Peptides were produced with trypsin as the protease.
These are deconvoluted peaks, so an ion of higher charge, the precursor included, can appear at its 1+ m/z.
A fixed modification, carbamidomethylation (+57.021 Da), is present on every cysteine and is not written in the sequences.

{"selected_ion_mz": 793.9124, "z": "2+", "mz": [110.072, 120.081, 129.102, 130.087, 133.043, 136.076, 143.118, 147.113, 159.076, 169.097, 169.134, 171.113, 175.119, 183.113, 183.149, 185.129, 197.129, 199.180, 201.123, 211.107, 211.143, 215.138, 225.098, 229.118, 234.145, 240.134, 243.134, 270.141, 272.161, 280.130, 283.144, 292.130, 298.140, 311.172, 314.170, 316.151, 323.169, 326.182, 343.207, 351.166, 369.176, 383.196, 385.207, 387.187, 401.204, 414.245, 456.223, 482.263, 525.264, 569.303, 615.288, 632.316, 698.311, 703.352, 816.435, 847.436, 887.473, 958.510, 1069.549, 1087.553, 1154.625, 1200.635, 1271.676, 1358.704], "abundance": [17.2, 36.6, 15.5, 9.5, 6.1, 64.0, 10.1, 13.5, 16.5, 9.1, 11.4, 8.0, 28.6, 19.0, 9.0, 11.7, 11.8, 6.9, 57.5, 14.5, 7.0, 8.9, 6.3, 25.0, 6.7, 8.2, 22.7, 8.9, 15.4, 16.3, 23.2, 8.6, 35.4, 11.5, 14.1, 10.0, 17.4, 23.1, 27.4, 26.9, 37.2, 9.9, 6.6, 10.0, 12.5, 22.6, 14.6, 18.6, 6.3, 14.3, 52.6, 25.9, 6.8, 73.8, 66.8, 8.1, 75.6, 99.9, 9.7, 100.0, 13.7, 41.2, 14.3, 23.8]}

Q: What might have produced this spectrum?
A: EVSALEAALAW[Dioxidation]APAR
Estimated confidence: probable

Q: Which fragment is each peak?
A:
159.076	internal-SA
169.097	internal-AP
175.119	y1
185.129	internal-AL
201.123	a2
211.107	b2-H2O
215.138	internal-LE-CO
229.118	b2
240.134	internal-APA
243.134	internal-LE
272.161	internal-SAL
298.140	b3-H2O
314.170	internal-ALE
316.151	b3
326.182	y3-NH3
343.207	y3
369.176	b4-H2O
385.207	internal-ALEA
387.187	b4
401.204	internal-SALE
414.245	y4
482.263	b5-H2O
615.288	y5-NH3
632.316	y5
703.352	y6
816.435	y7
887.473	y8
958.510	y9
1069.549	y10-H2O
1087.553	y10
1200.635	y11
1271.676	y12
1358.704	y13

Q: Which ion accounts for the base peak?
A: You are looking at y10 at m/z 1087.553, which corresponds to the last 10 residues (EAALAWAPAR), charge 1+.